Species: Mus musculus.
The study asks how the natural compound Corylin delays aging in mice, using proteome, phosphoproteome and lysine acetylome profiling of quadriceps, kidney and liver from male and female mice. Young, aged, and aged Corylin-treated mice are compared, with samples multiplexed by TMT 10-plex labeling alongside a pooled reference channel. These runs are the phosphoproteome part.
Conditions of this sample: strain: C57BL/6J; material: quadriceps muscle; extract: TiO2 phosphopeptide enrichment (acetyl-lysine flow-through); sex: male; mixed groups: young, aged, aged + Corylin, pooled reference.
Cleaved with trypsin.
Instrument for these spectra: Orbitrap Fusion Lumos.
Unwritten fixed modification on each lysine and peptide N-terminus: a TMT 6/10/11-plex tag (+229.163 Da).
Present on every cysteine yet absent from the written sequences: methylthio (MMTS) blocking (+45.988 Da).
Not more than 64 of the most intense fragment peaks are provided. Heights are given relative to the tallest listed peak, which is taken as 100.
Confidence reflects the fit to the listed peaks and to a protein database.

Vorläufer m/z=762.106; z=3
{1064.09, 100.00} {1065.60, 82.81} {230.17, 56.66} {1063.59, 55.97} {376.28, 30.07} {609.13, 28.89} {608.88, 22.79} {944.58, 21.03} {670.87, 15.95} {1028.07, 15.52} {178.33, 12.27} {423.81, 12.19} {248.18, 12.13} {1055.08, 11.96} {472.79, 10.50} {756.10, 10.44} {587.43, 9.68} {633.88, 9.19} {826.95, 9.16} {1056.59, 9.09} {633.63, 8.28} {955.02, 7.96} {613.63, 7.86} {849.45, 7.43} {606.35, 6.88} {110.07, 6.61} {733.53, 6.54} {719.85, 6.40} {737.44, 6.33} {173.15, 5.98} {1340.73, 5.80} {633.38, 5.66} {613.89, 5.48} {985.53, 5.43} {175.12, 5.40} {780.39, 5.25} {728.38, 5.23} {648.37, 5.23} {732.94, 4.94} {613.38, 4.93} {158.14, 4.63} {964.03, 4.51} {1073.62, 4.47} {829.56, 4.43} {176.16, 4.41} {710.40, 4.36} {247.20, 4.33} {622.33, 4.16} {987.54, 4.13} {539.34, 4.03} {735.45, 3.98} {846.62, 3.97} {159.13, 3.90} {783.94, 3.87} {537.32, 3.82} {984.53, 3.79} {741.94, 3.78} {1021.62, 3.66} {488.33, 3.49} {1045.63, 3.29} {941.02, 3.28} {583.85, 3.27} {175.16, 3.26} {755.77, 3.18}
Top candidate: KLEDECSELKK
Probability: 0.99
Mods: only the fixed ones
Formula: C88[13C]16H178N18[15N]4O29S2
Monoisotopic mass: 2283.2990 Da
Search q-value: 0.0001
Residues whose order the peaks leave open: L2-E3, C6-S7
Assigned peaks:
230.17 whole tag
376.28 y1
423.81 y3(2+)
472.79 b4(2+)
488.33 y4(2+)
537.32 b5(2+)
587.43 b1
606.35 y6(2+)
670.87 y7(2+)
719.85 b8(2+)
728.38 y8(2+)
733.53 y2
756.10 p-H2O(3+)
829.56 b3
846.62 y3
849.45 y10(2+)
944.58 b4
955.02 b10(2+)
1045.63 a5
1073.62 b5
1340.73 y7